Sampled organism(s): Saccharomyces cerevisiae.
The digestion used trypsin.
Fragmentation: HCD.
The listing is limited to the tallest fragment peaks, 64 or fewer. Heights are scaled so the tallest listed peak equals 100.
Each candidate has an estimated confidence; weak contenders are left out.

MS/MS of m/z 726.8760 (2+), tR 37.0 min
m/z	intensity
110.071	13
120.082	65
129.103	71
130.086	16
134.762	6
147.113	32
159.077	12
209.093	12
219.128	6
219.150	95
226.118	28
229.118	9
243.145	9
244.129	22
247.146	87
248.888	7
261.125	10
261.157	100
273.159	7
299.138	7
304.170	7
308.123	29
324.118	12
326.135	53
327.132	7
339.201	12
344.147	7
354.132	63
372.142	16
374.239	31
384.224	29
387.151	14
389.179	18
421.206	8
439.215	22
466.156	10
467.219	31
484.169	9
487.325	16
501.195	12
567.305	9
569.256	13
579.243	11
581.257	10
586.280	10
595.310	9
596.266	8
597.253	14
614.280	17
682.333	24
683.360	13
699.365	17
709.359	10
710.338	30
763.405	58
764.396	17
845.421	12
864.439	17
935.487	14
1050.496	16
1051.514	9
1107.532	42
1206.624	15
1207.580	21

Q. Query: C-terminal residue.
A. Lysine (K).

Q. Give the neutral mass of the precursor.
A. 1451.737 Da; that is (m/z − 1.00728) times 2.

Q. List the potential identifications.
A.
  VFVGN[Deamidated]ATPYQVEK | secure

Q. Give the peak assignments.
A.
* 219.150 = a2+
* 247.146 = b2+
* 129.103 = y1-H2O+
* 120.082 = imm(F)
* 763.405 = y6+
* 1107.532 = y10+
* 147.113 = y1+
* 864.439 = y7+
* 1050.496 = y9+
* 130.086 = y1-NH3+
* 1206.624 = y11+
* 935.487 = y8+

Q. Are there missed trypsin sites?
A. Zero missed sites.

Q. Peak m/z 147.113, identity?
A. You are looking at y1+ at m/z 147.113, which corresponds to the last residue (K), charge 1+.